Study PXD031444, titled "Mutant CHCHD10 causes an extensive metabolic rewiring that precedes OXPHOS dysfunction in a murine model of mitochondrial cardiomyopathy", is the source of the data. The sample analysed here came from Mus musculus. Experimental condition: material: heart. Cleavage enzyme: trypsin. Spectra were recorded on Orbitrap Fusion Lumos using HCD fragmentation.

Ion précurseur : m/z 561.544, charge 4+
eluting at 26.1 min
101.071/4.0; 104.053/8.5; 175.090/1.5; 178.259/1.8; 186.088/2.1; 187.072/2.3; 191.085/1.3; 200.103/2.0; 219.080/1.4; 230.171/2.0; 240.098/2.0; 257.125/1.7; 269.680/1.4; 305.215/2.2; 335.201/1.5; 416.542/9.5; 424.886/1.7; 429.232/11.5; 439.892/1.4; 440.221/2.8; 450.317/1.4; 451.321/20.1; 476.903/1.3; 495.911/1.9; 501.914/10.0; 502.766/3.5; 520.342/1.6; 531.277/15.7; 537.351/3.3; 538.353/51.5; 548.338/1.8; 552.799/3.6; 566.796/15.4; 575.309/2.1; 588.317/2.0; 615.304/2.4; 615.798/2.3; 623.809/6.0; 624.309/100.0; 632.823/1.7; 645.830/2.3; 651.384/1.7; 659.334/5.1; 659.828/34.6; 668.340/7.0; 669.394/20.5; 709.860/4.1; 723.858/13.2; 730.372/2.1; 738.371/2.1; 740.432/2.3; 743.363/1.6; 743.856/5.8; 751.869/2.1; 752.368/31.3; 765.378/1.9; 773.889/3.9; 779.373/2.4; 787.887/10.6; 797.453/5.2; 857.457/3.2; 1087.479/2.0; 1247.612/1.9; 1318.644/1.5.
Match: (+304.21)-RHSGDFGADAQGAMSK(+304.21) - 0.99
Chemical formula: C82[13C]14H153N25[15N]4O30S | Theoretical neutral mass: 2242.1410 Da | Cleavages seen: 11 of 15 | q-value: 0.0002 | From protein: Myoglobin (Mb, P04247) | Measured neutral mass: 2242.147 Da | Residues the ladder does not order: R1-D5
Fragment matches: [(101.071, "immonium Q"), (104.053, "immonium M"), (186.088, "QG internal"), (187.072, "AD internal"), (191.085, "MS-28 internal"), (200.103, "AQ internal"), (219.080, "MS internal"), (257.125, "AQG internal"), (269.680, "y2(2+)"), (305.215, "intact tag"), (335.201, "y3(2+)"), (416.542, "b9(3+)"), (429.232, "b5(2+)"), (440.221, "b10(3+)"), (451.321, "y1"), (501.914, "b12(3+)"), (502.766, "b6(2+)"), (520.342, "y2-18"), (531.277, "b7(2+)"), (538.353, "y2"), (566.796, "b8(2+)"), (615.304, "b9-18(2+)"), (615.798, "b9-17(2+)"), (624.309, "b9(2+)"), (651.384, "y3-18"), (659.828, "b10(2+)"), (669.394, "y3"), (723.858, "b11(2+)"), (740.432, "y4"), (743.363, "b12-18(2+)"), (743.856, "b12-17(2+)"), (752.368, "b12(2+)"), (779.373, "b13-17(2+)"), (787.887, "b13(2+)"), (797.453, "y5"), (857.457, "b5"), (1247.612, "b9"), (1318.644, "b10")]